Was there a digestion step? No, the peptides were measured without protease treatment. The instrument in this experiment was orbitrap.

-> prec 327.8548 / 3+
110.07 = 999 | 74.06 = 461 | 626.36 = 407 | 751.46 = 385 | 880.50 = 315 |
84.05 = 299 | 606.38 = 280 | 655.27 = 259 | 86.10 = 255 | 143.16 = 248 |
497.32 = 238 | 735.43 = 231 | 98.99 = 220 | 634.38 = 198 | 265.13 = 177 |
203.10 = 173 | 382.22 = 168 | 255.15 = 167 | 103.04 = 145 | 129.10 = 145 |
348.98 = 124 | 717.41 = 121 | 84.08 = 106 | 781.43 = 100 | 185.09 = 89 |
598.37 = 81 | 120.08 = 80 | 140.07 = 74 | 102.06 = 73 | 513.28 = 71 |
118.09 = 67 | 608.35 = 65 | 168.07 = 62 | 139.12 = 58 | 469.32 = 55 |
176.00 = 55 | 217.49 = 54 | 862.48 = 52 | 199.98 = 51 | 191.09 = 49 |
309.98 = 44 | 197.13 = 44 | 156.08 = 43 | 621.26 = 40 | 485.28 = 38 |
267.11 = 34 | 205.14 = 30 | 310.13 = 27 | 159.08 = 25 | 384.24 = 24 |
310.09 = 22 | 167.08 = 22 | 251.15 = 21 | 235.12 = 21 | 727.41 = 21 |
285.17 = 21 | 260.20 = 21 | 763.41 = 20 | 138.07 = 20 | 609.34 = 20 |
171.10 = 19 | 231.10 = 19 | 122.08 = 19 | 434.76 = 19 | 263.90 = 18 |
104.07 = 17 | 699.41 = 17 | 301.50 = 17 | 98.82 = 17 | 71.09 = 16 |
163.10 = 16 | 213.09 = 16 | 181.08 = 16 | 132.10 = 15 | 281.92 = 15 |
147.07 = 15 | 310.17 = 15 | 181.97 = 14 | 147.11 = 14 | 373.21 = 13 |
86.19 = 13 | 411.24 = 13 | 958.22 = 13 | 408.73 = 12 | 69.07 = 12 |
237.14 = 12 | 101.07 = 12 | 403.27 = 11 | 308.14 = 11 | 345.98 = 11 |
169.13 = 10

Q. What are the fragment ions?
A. 110.07 (imm. H); 74.06 (a1); 626.36 (b6); 880.50 (y8); 86.10 (imm. L/I); 203.10 (b2); 382.22 (b7++); 185.09 (b2-H2O); 598.37 (a6); 513.28 (b5); 608.35 (b6-H2O); 862.48 (y8-H2O); 609.34 (b6-NH3); 132.10 (y1); 373.21 (b7-H2O++)

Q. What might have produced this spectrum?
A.
1) TTPRGLHSL (prob. 99%)